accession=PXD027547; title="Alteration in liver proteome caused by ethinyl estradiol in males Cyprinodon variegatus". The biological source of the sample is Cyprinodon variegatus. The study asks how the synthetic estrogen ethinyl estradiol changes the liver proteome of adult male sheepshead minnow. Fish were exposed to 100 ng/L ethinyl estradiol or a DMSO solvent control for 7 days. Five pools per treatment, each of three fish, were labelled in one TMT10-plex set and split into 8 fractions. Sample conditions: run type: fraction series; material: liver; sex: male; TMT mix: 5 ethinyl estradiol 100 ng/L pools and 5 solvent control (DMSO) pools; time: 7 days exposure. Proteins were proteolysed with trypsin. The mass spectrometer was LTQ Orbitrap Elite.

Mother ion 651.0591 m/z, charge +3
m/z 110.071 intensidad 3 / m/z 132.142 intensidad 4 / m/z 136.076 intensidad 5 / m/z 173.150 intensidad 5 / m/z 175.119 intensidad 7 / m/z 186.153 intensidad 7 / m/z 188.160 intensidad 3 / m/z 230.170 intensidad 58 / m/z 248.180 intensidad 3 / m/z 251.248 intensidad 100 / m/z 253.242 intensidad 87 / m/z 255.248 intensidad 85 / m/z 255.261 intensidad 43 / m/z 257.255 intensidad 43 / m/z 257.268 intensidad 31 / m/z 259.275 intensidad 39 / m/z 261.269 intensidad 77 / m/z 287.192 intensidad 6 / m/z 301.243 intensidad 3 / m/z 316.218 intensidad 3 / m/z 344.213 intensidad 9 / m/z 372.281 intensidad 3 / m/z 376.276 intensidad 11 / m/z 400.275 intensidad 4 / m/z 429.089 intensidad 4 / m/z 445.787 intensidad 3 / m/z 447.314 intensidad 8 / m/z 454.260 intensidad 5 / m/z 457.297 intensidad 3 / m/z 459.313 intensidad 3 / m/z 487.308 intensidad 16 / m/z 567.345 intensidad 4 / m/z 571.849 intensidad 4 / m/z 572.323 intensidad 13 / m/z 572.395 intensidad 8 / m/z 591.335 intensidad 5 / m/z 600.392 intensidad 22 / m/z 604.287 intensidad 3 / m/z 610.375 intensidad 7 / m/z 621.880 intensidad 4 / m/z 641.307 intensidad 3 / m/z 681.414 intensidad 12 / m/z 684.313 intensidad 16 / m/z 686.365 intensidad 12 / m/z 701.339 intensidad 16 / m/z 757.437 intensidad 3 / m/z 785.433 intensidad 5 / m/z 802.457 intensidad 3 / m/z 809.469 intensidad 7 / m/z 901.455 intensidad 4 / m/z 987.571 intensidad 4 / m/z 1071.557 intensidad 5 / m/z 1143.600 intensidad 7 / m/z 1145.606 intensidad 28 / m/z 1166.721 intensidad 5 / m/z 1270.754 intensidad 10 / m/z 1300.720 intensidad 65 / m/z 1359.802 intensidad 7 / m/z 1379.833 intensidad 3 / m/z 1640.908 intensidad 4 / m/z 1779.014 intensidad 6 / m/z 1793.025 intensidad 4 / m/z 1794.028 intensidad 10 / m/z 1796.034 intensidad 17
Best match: [TMT6plex]-NLDNVK[TMT6plex]QAYAK[TMT6plex]
Conf.: fairly high, 90%
Competing matches: none found
Modified residues: a TMT 6/10/11-plex tag on the N-terminus, a TMT 6/10/11-plex tag on K6 and a TMT 6/10/11-plex tag on K11
Elemental formula: C79[13C]12H150N19[15N]3O24
Explained intensity: 18%
Cleavages seen: 10 of 10
Taxon: Cyprinodon variegatus
Order not shown by the fragments: none
Fragment annotation:
376.28: y1
447.31: y2
610.38: y3
681.41: y4
809.47: y5
1166.72: y6
1379.83: y8
344.21: b1
457.30: b2
572.32: b3
686.37: b4
785.43: b5
571.85: b6^2+
1270.75: b7
316.22: a1
757.44: a5
136.08: Imm-Y
230.17: cleaved tag
Further peaks fit a co-eluting peptide: [TMT6plex]-GLSLPPAC[Carbamidomethyl]TR (2+), giving y1 175.12, b2 400.28, b3 487.31, b4 600.39, y5 604.29, y6 701.34, y8 901.46